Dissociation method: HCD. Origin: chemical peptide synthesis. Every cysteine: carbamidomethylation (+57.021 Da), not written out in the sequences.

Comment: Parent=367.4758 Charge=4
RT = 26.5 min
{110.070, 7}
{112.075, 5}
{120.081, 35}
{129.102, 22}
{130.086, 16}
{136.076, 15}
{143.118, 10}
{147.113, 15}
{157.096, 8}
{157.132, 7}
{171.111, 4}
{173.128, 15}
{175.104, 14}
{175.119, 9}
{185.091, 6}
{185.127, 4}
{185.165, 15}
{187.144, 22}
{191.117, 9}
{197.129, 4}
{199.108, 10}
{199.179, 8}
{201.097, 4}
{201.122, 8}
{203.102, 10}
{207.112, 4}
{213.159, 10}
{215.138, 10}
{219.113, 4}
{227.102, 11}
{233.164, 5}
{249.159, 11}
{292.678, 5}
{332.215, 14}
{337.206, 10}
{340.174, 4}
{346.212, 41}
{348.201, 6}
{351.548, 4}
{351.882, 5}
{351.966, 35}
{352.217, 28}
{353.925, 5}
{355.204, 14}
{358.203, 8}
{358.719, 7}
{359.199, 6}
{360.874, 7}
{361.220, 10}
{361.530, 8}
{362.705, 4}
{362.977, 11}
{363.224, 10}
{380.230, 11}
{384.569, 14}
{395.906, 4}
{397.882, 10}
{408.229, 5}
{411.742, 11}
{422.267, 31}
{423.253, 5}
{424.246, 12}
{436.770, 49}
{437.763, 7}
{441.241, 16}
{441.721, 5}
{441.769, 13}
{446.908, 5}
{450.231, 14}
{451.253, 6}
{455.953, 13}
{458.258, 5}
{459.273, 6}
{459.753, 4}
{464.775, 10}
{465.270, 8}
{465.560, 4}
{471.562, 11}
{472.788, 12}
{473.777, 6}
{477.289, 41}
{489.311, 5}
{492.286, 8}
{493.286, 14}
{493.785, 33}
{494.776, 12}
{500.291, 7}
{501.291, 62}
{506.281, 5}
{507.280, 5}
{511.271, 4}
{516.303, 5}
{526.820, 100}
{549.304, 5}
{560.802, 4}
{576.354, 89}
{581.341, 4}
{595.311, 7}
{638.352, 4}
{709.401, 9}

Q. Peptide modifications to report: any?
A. No, none to report.

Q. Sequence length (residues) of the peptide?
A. 13 residues in total.

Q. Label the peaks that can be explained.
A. {"175.12": "y1 +R", "249.16": "y6^3", "441.77": "y7^2 +H", "477.29": "y8^2 +A", "526.82": "y9^2 +V", "351.55": "y9^3", "576.35": "y10^2 +V", "384.57": "y10^3", "422.27": "y11^3 +I", "455.95": "y12^3 +T", "203.10": "b2 +TT", "185.09": "b2-18", "581.34": "b11-18^2", "362.98": "parent-18^4", "363.22": "parent-17^4", "110.07": "immonium H"}

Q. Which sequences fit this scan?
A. TTIVVAHRLSTIR
Certainty: 99%

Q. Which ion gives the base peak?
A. The ion observed at m/z 526.820 is y9^2. It represents the last 9 residues (VAHRLSTIR), charge 2+.

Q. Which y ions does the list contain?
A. y1, y6, y7, y8, y9, y10, y11 and y12.

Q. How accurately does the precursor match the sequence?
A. The calculated m/z comes out at 367.4755, for an error of +0.8 ppm.